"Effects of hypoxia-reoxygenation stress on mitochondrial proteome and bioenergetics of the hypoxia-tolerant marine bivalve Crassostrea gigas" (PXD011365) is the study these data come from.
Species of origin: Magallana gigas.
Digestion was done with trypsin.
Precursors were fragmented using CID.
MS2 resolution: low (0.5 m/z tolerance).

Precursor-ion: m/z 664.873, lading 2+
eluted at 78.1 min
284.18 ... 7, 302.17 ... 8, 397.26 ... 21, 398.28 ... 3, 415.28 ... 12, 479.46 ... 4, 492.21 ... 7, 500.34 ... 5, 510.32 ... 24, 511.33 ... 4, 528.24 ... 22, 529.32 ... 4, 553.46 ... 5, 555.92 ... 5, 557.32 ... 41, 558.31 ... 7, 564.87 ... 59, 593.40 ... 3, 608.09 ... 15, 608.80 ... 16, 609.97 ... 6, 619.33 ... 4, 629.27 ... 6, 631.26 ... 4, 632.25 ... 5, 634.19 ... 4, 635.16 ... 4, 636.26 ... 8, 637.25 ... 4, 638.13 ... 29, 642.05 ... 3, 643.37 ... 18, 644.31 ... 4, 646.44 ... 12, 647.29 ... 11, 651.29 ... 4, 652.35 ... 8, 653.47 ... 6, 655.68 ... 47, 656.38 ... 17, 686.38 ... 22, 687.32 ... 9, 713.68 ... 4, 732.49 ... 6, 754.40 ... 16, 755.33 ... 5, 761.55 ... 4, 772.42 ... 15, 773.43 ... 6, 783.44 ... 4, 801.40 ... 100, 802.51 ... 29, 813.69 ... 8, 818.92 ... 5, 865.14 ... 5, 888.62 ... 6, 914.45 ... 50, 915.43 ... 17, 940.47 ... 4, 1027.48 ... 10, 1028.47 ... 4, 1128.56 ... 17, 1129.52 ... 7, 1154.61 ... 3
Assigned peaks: b3-H2O at 284.18, b3 at 302.17, b4-H2O at 397.26, b4-H2O isotope at 398.28, b4 at 415.28, a5 at 500.34, b5-H2O at 510.32, b5 at 528.24, b5 isotope at 529.32, y5 at 557.32, y5 isotope at 558.31, y10^2+ at 564.87, b6 at 643.37, b6 isotope at 644.31, prec-H2O^2+ at 655.68, y6 at 686.38, y6 isotope at 687.32, b7-H2O at 754.40, b7-H2O isotope at 755.33, b7 at 772.42, b7 isotope at 773.43, y7-H2O at 783.44, y7 at 801.40, y7 isotope at 802.51, y8 at 914.45, y8 isotope at 915.43, b9 at 940.47, y9 at 1027.48, y9 isotope at 1028.47, y10 at 1128.56, y10 isotope at 1129.52, b11 at 1154.61
Peptide: TVTLIDEPATIR [99%]
Calculated monoisotopic mass: 1327.7347 Da | Matched intensity: 72% | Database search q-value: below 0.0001 | Source protein: Protein lap4 (CGI_10025025, K1QIL3) | Residues: 558-569 | Species: Magallana gigas | Measured neutral mass: 1327.731 Da | Order taken from the database: T1-V2, P8-A9, T10-I11